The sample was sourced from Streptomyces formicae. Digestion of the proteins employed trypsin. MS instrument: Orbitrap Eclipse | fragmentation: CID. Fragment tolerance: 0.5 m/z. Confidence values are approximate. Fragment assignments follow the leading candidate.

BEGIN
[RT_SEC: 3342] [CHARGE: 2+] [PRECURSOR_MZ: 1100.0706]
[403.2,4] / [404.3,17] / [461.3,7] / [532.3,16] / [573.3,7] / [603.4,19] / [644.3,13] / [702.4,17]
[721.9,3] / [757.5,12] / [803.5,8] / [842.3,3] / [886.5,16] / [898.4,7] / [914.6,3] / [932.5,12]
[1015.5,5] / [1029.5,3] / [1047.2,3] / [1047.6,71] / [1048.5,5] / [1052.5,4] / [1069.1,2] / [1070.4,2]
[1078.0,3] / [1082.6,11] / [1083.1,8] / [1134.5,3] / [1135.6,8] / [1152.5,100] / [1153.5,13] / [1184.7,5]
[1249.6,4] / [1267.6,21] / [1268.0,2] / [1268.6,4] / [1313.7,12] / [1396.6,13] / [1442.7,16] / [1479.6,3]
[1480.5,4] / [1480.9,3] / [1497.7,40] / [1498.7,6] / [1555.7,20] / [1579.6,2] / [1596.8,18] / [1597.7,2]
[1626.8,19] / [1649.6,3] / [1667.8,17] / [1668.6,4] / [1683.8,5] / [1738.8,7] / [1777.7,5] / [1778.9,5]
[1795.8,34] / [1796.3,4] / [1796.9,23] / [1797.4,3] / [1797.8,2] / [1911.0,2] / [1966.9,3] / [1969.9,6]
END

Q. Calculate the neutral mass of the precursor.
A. That works out to 2198.127 Da: (m/z − 1.00728) × 2.

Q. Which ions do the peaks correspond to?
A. 403.2 [y3]; 573.3 [y5]; 644.3 [y6]; 757.5 [y7]; 886.5 [y8]; 1015.5 [y9]; 1152.5 [y10]; 1267.6 [y11]; 1396.6 [y12]; 1497.7 [y13]; 1596.8 [y14]; 1667.8 [y15]; 1738.8 [y16]; 1795.8 [y17]; 898.4 [y17^2+]; 404.3 [b1]; 461.3 [b2]; 532.3 [b3]; 603.4 [b4]; 702.4 [b5]; 803.5 [b6]; 932.5 [b7]; 1047.6 [b8]; 1184.7 [b9]; 1313.7 [b10]; 1442.7 [b11]; 721.9 [b11^2+]; 1555.7 [b12]; 1626.8 [b13]; 1683.8 [b14]; 1911.0 [b16]; 1134.5 [y10-H2O]; 1135.6 [y10-NH3]; 1249.6 [y11-H2O]; 914.6 [b7-H2O]; 1029.5 [b8-H2O]; 1048.5 [b8 iso1]; 1153.5 [y10 iso1]; 1498.7 [y13 iso1]; 1597.7 [y14 iso1]; 1668.6 [y15 iso1]

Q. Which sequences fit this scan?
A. [+304.2071]-VGAAVTEDHEEIAGINNR - 99%